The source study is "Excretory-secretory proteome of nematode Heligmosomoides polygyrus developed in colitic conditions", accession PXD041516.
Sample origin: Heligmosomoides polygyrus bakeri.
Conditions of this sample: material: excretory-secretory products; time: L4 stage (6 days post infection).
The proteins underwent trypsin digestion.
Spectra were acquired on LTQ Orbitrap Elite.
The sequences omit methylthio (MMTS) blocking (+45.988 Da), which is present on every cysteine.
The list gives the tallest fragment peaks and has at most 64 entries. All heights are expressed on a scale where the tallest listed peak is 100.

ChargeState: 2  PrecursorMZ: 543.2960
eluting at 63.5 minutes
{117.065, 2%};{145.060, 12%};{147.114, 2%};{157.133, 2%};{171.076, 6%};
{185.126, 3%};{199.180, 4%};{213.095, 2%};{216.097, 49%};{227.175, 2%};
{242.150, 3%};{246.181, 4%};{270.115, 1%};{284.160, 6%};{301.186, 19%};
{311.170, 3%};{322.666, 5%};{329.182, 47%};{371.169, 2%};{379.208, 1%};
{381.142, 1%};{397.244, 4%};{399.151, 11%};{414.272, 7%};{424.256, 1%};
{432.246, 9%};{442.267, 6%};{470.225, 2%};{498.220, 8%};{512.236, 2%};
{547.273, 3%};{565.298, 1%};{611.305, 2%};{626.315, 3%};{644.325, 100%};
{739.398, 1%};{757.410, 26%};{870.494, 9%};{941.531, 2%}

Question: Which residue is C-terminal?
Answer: Residue: lysine (K).

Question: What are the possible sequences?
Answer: SGALIPDGEVK (confident, 99%)

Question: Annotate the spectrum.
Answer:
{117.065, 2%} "a2";{145.060, 12%} "b2";{147.114, 2%} "y1";{157.133, 2%} "unknown";{171.076, 6%} "unknown";
{185.126, 3%} "unknown";{199.180, 4%} "int(LI-CO)";{213.095, 2%} "unknown";{216.097, 49%} "b3";{227.175, 2%} "int(LI)";
{242.150, 3%} "int(GAL)";{246.181, 4%} "y2";{270.115, 1%} "unknown";{284.160, 6%} "unknown";{301.186, 19%} "a4";
{311.170, 3%} "b4-H2O";{322.666, 5%} "y6^2";{329.182, 47%} "b4";{371.169, 2%} "unknown";{379.208, 1%} "y7^2";
{381.142, 1%} "unknown";{397.244, 4%} "unknown";{399.151, 11%} "int(PDGE)";{414.272, 7%} "a5";{424.256, 1%} "b5-H2O";
{432.246, 9%} "y4";{442.267, 6%} "b5";{470.225, 2%} "unknown";{498.220, 8%} "int(PDGEV)";{512.236, 2%} "unknown";
{547.273, 3%} "y5";{565.298, 1%} "unknown";{611.305, 2%} "unknown";{626.315, 3%} "y6-H2O";{644.325, 100%} "y6";
{739.398, 1%} "y7-H2O";{757.410, 26%} "y7";{870.494, 9%} "y8";{941.531, 2%} "y9"

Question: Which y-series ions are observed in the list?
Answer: y1, y2, y4, y5, y6, y7, y8 and y9.

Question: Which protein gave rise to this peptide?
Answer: CVNH domain-containing protein (HPBE_LOCUS6989, A0A3P7X8M9), residues 129 to 139.